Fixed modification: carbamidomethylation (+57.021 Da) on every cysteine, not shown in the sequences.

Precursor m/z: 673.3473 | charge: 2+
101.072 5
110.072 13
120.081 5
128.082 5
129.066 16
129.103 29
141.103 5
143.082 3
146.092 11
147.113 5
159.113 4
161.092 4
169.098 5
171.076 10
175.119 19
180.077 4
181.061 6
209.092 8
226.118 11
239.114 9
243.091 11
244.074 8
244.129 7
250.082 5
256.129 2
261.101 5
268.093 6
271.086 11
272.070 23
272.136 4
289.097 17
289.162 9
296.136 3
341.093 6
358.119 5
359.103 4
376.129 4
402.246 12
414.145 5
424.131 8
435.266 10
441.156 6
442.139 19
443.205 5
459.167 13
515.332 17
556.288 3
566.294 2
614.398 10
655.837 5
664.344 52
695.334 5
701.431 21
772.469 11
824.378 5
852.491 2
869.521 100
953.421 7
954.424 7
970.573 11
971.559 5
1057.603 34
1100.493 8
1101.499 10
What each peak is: {"175.119": "y1 +R", "289.162": "y2 +N", "402.246": "y3 +I", "515.332": "y4 +I", "614.398": "y5 +V", "701.431": "y6 +S", "772.469": "y7 +A", "869.521": "y8 +P", "435.266": "y8(2+)", "970.573": "y9 +T", "1057.603": "y10 +S", "289.097": "b2 +QC", "376.129": "b3 +S", "272.136": "y2-NH3", "852.491": "y8-NH3", "271.086": "b2-H2O", "272.070": "b2-NH3", "358.119": "b3-H2O", "359.103": "b3-NH3", "459.167": "b4-H2O", "101.072": "a1", "261.101": "a2", "664.344": "prec-H2O(2+)", "141.103": "internal PA-CO", "169.098": "internal PA", "256.129": "internal PAS"}
Rank 1: QCSTPASVIINR (prob. 99%)
Molecular formula: C55H96N18O19S; Mass error: -1.4 ppm; Matched intensity: 59%; Bond coverage: 10 of 11; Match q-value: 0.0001; Protein: Outer membrane protein assembly factor BamA (bamA, O25369); Position in protein: 613-624

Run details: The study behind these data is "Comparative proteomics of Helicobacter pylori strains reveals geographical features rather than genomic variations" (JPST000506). The sample: organism: Helicobacter pylori. Digestion: trypsin.